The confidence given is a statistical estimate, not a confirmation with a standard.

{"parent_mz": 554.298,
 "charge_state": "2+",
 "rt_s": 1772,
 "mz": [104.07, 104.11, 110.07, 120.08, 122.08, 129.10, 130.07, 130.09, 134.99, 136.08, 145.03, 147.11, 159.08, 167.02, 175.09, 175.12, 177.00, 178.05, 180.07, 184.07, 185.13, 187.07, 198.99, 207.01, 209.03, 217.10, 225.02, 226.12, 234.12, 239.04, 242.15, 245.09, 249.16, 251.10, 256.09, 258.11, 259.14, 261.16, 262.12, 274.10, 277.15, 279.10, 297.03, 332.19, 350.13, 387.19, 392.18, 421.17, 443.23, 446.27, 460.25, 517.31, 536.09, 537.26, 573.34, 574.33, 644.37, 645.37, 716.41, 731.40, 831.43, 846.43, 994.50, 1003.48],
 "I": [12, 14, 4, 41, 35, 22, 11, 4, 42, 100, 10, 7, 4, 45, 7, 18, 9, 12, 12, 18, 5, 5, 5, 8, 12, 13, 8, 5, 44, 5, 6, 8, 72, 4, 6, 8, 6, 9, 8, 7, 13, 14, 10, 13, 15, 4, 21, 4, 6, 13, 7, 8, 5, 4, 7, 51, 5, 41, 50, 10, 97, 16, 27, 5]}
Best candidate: IYDAAGAGLTR - possible or LYDAAGAGLTR - possible
The sequence fits with Ile and with Leu.
Measured neutral mass: 1106.581 Da
Identified fragments, taking the likeliest candidate: 136.08 -> Y immonium, 831.43 -> y9, 249.16 -> a2, 574.33 -> y6, 716.41 -> y8, 645.37 -> y7, 994.50 -> y10, 392.18 -> b3, 175.12 -> y1, 350.13 -> int(YDA), 279.10 -> int(YD), 446.27 -> y4, 277.15 -> b2, 258.11 -> int(DAA), 517.31 -> y5, 242.15 -> int(AGL), 187.07 -> int(DA), 251.10 -> int(YD-CO), 421.17 -> int(YDAA), 159.08 -> int(DA-CO)
Apparently also in the isolation window: NFDSALQANK/2 at m/z 554.28, with 147.11 -> y1, 261.16 -> y2, 262.12 -> b2, 332.19 -> y3, 460.25 -> y4, 573.34 -> y5, 644.37 -> y6, 731.40 -> y7, 846.43 -> y8

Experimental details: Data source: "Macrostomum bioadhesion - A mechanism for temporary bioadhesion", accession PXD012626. The biological material was derived from Macrostomum lignano. Conditions of this sample: strain: DV1. Protease for the digest: trypsin. The mass spectrometer used was Q Exactive, with HCD as the fragmentation method.